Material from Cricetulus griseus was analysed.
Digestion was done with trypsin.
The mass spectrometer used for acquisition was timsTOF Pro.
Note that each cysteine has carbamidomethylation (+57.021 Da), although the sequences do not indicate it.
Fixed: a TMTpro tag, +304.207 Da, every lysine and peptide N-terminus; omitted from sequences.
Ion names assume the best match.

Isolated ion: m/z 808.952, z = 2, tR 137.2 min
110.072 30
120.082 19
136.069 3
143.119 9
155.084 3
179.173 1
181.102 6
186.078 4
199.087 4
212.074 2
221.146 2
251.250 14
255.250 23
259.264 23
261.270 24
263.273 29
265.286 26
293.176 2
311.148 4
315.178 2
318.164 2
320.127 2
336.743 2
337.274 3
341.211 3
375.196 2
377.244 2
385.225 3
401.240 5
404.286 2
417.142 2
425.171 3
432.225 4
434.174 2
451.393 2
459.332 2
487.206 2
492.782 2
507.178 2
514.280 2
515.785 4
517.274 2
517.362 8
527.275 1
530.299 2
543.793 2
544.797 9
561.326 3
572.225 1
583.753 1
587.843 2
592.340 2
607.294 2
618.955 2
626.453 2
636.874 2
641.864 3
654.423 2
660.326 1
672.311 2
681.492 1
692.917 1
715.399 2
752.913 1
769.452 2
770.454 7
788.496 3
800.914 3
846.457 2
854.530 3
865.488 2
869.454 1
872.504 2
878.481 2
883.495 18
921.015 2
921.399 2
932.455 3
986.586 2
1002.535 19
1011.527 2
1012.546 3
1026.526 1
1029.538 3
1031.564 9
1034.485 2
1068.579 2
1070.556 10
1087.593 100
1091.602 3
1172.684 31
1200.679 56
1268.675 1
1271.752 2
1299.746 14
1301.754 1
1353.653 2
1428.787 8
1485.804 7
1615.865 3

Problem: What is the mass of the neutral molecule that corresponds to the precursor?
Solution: 1615.889 Da, obtained as 2 × (m/z − 1.00728).

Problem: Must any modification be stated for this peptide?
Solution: None.

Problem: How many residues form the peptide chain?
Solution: 12 residues long.

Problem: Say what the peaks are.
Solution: 318.164 is y3, 404.286 is b1, 517.362 is b2, 654.423 is b3, 769.452 is b4, 883.495 is b5, 515.785 is b6(2+), 1087.593 is b7, 1200.679 is b8, 1299.746 is b9, 1428.787 is b10, 1485.804 is b11, 865.488 is b5-H2O, 1012.546 is b6-H2O, 1070.556 is b7-NH3, 641.864 is b9-NH3(2+), 1271.752 is a9, 432.225 is NFGI internal, 110.072 is immonium H, 120.082 is immonium F

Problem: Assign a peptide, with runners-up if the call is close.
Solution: {"VIHDNFGIVEGL": "secure, 99%"}

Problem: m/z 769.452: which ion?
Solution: m/z 769.452 is assigned as b4, that is, the first 4 residues (VIHD), charge 1+.

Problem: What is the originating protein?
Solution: Glyceraldehyde-3-phosphate dehydrogenase (GAPDH, P17244), residues 161 to 172 (shared; other genes: 20).

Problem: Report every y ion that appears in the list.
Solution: y3.

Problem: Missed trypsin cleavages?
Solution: It has none.